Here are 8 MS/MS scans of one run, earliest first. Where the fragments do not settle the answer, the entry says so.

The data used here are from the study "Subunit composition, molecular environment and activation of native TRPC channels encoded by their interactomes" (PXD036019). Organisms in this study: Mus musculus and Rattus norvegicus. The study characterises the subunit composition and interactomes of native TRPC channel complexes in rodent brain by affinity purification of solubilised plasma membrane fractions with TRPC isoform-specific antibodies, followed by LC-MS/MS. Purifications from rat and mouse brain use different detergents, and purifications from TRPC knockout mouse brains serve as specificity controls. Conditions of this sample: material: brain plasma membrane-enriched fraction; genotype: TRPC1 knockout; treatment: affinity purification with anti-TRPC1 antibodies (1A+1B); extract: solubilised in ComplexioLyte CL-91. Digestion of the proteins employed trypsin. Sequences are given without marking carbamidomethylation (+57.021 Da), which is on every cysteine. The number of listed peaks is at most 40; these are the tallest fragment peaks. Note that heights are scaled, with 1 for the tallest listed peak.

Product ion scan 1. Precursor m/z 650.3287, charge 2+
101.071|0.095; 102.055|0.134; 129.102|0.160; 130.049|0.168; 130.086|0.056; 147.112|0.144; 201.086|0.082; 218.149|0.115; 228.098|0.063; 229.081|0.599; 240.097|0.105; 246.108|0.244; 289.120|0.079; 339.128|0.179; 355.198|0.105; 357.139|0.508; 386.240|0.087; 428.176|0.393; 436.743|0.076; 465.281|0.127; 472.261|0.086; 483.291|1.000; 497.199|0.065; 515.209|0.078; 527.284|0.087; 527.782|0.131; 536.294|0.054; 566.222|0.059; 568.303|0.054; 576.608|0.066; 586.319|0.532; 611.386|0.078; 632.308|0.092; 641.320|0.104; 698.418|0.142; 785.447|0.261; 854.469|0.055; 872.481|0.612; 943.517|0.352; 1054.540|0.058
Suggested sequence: (+27.99)-AEQASSSKPPAAK
Est. probability: 85%
Alternative assignments: other, 15%
Mods: formylation on the N-terminus
Measured neutral mass: 1298.643 Da
What each peak is:
483.291 → y5
872.481 → y9
229.081 → b2
357.139 → b3
428.176 → b4
943.517 → y10
785.447 → y8
246.108 → internal ASS
339.128 → b3-H2O
129.102 → y1-H2O
147.112 → y1
698.418 → y7
102.055 → imm E
527.782 → y11-NH3^2+
218.149 → y2
641.320 → precursor-H2O^2+
101.071 → imm Q
527.284 → y11-H2O^2+
386.240 → y4
472.261 → y10^2+
201.086 → a2
611.386 → y6
515.209 → b5
436.743 → y9^2+
497.199 → b5-H2O
228.098 → internal ASS-H2O
1054.540 → y11-NH3
130.086 → y1-NH3
854.469 → y9-H2O
536.294 → y11^2+

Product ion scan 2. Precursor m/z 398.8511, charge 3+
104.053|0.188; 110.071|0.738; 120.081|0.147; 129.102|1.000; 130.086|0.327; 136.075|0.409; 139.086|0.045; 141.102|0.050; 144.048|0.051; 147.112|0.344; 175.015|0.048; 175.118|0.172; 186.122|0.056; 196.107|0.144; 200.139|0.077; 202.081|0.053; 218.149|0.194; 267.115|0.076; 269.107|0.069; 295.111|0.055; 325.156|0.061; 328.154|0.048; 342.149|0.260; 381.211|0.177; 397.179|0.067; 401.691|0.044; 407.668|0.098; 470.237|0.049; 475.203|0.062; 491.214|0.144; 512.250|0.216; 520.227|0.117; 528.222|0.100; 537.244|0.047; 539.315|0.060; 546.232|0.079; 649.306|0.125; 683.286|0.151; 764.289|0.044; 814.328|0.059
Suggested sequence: (+27.99)-GKGGSMHMYAK
Est. probability: 85%
Alternative assignments: other, 15%
Mods: formylation on the N-terminus
Measured neutral mass: 1193.531 Da
What each peak is:
129.102 → y1-H2O
110.071 → imm H
136.075 → b3^2+
147.112 → y1
130.086 → y1-NH3
342.149 → b7^2+
512.250 → y4
218.149 → y2
104.053 → imm M
381.211 → y3
683.286 → b7
491.214 → y9^2+
196.107 → b2-H2O
649.306 → y5
528.222 → b6-H2O
407.668 → b8^2+
546.232 → b6
200.139 → y2-H2O
267.115 → internal MY-CO
269.107 → internal MH
397.179 → b5-H2O
325.156 → y5^2+
814.328 → b8
186.122 → a2
295.111 → internal MY
202.081 → internal GGS
328.154 → b4

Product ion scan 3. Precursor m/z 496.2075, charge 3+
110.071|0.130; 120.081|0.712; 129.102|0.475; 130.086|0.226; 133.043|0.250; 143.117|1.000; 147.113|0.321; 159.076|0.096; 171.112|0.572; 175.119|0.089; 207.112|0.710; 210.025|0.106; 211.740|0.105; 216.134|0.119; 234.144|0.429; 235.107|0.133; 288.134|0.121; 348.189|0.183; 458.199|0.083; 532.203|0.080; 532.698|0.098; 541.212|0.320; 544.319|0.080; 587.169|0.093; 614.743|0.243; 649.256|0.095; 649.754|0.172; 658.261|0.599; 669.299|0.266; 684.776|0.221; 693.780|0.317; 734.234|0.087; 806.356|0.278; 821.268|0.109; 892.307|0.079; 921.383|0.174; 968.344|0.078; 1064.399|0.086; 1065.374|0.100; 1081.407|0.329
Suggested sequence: unassigned
Measured neutral mass: 1485.601 Da

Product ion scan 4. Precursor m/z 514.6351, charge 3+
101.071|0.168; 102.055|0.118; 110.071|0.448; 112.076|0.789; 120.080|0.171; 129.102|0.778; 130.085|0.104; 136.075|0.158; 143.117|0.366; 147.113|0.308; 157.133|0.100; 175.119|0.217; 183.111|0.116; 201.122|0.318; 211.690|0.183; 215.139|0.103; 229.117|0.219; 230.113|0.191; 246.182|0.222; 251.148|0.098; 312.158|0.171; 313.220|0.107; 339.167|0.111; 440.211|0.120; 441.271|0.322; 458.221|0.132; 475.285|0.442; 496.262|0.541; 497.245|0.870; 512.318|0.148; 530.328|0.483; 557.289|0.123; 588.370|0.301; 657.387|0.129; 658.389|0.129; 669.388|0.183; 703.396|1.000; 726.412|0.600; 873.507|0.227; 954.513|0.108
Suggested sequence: KLAAEK(+27.99)GIDLTQVK
Est. probability: 85%
Alternative assignments: other, 15%
Mods: formylation on K6
Measured neutral mass: 1540.883 Da
What each peak is:
703.396 → y6
129.102 → y1-H2O
726.412 → b7
475.285 → y4
147.113 → y1
588.370 → y5
873.507 → y8
246.182 → y2
669.388 → b6
101.071 → imm Q
458.221 → internal DLTQ
102.055 → imm E
954.513 → b9
313.220 → b3
130.085 → y1-NH3

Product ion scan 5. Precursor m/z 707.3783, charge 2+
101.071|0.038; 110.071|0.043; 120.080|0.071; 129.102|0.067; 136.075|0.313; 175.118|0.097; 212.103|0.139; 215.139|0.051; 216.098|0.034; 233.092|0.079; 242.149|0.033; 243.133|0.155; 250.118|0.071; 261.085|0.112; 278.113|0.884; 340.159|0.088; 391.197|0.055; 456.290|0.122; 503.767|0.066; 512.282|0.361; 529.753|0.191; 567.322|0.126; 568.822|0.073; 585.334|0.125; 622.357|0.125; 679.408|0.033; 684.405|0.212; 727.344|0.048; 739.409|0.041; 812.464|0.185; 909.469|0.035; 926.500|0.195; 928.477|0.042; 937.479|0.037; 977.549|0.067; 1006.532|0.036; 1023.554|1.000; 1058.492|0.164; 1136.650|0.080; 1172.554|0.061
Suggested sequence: YNLPNQVT(+27.99)PLAR
Est. probability: 90%
Mods: formylation on T8
Measured neutral mass: 1412.742 Da
What each peak is:
1023.554 → y9
278.113 → b2
512.282 → y9^2+
136.075 → imm Y
684.405 → y6
926.500 → y8
812.464 → y7
212.103 → internal PN
567.322 → y5-H2O
585.334 → y5
456.290 → y4
261.085 → b2-NH3
175.118 → y1
340.159 → internal PNQ
1136.650 → y10
568.822 → y10^2+
250.118 → a2
503.767 → y9-NH3^2+
391.197 → b3
101.071 → imm Q
1006.532 → y9-NH3
909.469 → y8-NH3

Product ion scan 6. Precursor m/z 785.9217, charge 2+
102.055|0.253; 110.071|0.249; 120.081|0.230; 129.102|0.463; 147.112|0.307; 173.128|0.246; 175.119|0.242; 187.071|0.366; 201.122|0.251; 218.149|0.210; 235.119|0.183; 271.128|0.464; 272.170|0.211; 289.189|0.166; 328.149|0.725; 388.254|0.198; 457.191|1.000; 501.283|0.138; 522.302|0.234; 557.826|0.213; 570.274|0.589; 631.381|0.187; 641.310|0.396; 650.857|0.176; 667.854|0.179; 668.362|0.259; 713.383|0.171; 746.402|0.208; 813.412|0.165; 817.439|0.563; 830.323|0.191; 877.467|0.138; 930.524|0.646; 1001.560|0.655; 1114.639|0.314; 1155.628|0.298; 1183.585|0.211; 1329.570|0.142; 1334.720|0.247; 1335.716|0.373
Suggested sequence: (+27.99)-LEGELALADKDVAAK
Est. probability: 90%
Mods: formylation on the N-terminus
Measured neutral mass: 1569.829 Da
What each peak is:
457.191 → b4
328.149 → b3
1001.560 → y10
930.524 → y9
570.274 → b5
817.439 → y8
271.128 → b2
129.102 → y1-H2O
641.310 → b6
187.071 → internal EG
1114.639 → y11
147.112 → y1
102.055 → imm E
201.122 → y2-NH3
557.826 → y11^2+
1183.585 → b11
218.149 → y2
746.402 → y7
388.254 → y4
631.381 → y6
650.857 → y13^2+
289.189 → y3
501.283 → y10^2+

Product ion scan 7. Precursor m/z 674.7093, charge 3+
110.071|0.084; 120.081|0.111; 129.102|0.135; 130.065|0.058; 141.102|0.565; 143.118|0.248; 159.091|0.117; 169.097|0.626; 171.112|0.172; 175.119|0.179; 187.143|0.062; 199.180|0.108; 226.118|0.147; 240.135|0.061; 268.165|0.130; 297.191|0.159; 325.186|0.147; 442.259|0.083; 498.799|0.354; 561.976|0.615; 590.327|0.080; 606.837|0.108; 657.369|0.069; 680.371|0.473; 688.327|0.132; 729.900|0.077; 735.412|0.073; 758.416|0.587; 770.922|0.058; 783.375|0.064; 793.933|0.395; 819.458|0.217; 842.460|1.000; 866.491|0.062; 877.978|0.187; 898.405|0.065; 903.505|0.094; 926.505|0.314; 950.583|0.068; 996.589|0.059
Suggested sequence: VAPAPAGVFTDIPIS(+27.99)NIRR
Est. probability: 80%
Alternative assignments: other, 20%
Measured neutral mass: 2021.106 Da
What each peak is:
842.460 → y15^2+
169.097 → internal AP
758.416 → y13^2+
141.102 → internal AP-CO
680.371 → y11^2+
793.933 → y14^2+
498.799 → y8^2+
926.505 → y17^2+
143.118 → a2
877.978 → y16^2+
175.119 → y1
171.112 → b2
325.186 → internal PAGV
226.118 → internal PAG
268.165 → b3
120.081 → imm F
606.837 → y10^2+
442.259 → y7^2+
729.900 → y12^2+
240.135 → internal APA
996.589 → y8

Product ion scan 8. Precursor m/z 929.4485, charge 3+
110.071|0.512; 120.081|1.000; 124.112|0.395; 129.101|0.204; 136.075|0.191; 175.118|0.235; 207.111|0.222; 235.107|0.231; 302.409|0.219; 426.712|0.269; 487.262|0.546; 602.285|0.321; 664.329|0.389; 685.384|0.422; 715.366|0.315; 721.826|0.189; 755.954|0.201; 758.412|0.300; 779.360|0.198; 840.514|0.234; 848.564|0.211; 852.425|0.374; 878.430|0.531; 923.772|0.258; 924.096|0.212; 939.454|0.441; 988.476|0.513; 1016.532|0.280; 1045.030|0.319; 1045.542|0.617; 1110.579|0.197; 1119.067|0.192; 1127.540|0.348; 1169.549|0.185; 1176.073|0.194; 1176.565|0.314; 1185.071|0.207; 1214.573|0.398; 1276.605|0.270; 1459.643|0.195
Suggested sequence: FSSNDFLGEVLIDLSSTSHLDNTPR and a sodium ion in place of a proton (+21.982 Da), position not fixed by the fragments
Est. probability: 90%
Measured neutral mass: 2785.324 Da
What each peak is:
120.081 → imm F
1045.542 → y19^2+ 13C
487.262 → y4
988.476 → y18^2+
110.071 → imm H
939.454 → y8
1214.573 → y11
664.329 → y12^2+
852.425 → y7
1127.540 → y10
602.285 → y5
1045.030 → y19^2+
715.366 → y6
1176.565 → y21^2+ 13C
1276.605 → y23^2+
426.712 → y7^2+
923.772 → precursor-NH3^3+
175.118 → y1
235.107 → b2
207.111 → a2
924.096 → precursor-NH3^3+ 13C
1459.643 → b13
1176.073 → y21^2+